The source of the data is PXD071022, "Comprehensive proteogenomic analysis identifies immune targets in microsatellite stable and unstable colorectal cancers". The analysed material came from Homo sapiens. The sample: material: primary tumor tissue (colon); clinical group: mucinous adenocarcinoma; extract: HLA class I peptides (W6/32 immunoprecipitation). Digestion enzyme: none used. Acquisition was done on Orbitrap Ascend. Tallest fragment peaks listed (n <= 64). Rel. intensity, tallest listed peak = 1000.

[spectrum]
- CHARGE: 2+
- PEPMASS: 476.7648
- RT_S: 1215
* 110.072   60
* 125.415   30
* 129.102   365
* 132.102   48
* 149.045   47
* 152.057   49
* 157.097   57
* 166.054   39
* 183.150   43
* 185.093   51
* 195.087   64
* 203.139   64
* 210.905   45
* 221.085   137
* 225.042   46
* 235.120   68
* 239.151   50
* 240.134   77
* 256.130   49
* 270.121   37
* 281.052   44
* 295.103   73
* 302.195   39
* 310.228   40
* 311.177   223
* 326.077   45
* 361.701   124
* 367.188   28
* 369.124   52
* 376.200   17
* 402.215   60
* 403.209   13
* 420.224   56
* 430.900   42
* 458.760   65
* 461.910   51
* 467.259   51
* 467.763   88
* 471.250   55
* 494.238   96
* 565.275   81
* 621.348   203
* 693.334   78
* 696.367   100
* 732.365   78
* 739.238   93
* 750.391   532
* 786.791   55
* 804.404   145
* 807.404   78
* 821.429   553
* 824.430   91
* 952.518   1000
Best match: KQAVGHEAI (prob. 99%)
Modifications: none | Chemical formula: C41H69N13O13 | Monoisotopic mass: 951.5138 Da | Error: +1.3 ppm | Protein: Death effector domain-containing protein (DEDD, O75618) | Organism: Homo sapiens | Residues whose order the peaks leave open: A3-H6
Peak identities: H immonium (110.072) | internal-VG-CO (129.102) | y1 (132.102) | internal-VG (157.097) | internal-GH (195.087) | y2 (203.139) | b2-H2O (239.151) | b2-NH3 (240.134) | b6^2+ (311.177) | b7-NH3^2+ (367.188) | b8-H2O^2+ (402.215) | b5-NH3 (467.259) | prec-H2O^2+ (467.763) | b6 (621.348) | y7 (696.367) | b7 (750.391) | b8-NH3 (804.404) | y8-NH3 (807.404) | b8 (821.429) | y8 (824.430) | prec (952.518)